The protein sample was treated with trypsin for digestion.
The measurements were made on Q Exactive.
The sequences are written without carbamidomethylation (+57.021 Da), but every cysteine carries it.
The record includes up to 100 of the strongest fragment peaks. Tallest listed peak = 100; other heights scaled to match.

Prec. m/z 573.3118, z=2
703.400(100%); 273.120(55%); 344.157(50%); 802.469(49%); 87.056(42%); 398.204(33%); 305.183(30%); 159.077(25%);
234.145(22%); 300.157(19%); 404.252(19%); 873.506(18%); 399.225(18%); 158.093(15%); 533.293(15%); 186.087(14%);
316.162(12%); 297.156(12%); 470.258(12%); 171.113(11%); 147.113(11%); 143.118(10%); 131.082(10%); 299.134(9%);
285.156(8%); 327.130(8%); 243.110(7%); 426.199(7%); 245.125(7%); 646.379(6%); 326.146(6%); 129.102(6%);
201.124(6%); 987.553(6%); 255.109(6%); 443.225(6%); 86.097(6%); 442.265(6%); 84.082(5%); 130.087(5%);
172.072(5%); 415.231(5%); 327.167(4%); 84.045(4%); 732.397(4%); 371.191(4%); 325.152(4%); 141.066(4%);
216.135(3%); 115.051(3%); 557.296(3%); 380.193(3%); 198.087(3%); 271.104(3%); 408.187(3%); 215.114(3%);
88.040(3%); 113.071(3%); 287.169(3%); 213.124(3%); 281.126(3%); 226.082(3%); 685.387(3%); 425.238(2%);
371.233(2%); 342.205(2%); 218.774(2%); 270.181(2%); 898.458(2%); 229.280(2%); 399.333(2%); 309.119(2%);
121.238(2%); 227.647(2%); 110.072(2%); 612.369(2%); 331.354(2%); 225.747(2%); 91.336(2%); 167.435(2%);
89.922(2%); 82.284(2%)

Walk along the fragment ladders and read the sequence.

Taking the precursor at m/z 573.3118 with its charge of 2+, we get a neutral mass of 1144.609 Da.

From the C-terminus, the y series, with water plus one proton (19.018) as its origin:
y1 147.113: +128.095 = K
y2 234.145: +87.032 = S
y3 305.183: +71.038 = A
y4 404.252: +99.069 = V
y5 533.293: +129.041 = E
y6 646.379: +113.086 = L/I
y7 703.400: +57.021 = G
y8 802.469: +99.069 = V
y9 873.506: +71.037 = A
y10 987.553: +114.047 = N
Intact peptide (MH+) less the final y ion: 158.06 = a mass that would fit A + S, or G + T

In the b series, reading runs from the N-terminus and begins at a proton (1.007):
b2 159.077: +158.070 = a mass that would fit A + S, or G + T
b3 273.120: +114.043 = N
b4 344.157: +71.037 = A
b5 443.225: +99.068 = V

Result: [gap 158.070]NAVGLEVASK, incomplete where a mass is shown. Any L could be I.

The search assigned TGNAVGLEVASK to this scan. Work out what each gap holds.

158.070 Da is TG, whose residues add up to 158.069.
Whole peptide: calculated 1144.609 Da, measured 1144.609.

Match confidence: almost certain
Fragment matches:
immonium E-H2O	84.045
immonium K-NH3	84.082
immonium L/I	86.097
immonium N	87.056
y1-H2O	129.102
y1-NH3	130.087
a2	131.082
b2-H2O	141.066
int. AV-CO	143.118
y1	147.113
int. NA-CO	158.093
b2	159.077
int. AV	171.113
int. GN	172.072
int. NA	186.087
y2-H2O	216.135
y2	234.145
int. GNA	243.110
a3	245.125
b3-H2O	255.109
int. VGL	270.181
b3	273.120
int. NAV	285.156
y3-H2O	287.169
int. GLE	300.157
y3	305.183
a4	316.162
b4-H2O	326.146
b4-NH3	327.130
int. LEV	342.205
b4	344.157
int. VGLE	399.225
y4	404.252
a5	415.231
b5-NH3	426.199
b5	443.225
y5	533.293
y6	646.379
y7-H2O	685.387
y7	703.400
y8	802.469
y9	873.506
y10	987.553